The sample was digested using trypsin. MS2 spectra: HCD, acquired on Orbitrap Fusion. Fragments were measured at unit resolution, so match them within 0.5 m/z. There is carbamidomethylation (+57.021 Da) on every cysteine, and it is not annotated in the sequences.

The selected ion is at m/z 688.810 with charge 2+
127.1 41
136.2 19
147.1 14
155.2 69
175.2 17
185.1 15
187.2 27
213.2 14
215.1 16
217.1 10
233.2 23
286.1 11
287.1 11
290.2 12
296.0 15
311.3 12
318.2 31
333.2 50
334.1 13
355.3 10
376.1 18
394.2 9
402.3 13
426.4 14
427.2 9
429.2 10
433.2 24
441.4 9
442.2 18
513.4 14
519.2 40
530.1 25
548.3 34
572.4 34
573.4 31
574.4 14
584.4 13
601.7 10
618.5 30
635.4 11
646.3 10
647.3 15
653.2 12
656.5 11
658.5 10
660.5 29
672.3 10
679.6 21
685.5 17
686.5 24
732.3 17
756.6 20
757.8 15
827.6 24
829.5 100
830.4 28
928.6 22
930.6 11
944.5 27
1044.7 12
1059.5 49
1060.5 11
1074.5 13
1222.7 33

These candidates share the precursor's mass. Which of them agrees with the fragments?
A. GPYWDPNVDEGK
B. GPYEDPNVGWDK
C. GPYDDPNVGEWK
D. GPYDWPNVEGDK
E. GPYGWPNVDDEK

C
Count of matched b and y ions: 10 for A, 8 for B, 16 for C, 10 for D and 8 for E.

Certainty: very high
What each peak is:
a2: 127.1
imm. Y: 136.2
y1: 147.1
b2: 155.2
a3: 290.2
b3: 318.2
y2: 333.2
b4: 433.2
y4: 519.2
b5: 548.3
y5: 618.5
y11^2: 660.5
y6: 732.3
y7: 829.5
y7 iso1: 830.4
y8: 944.5
y9: 1059.5
y9 iso1: 1060.5
y10: 1222.7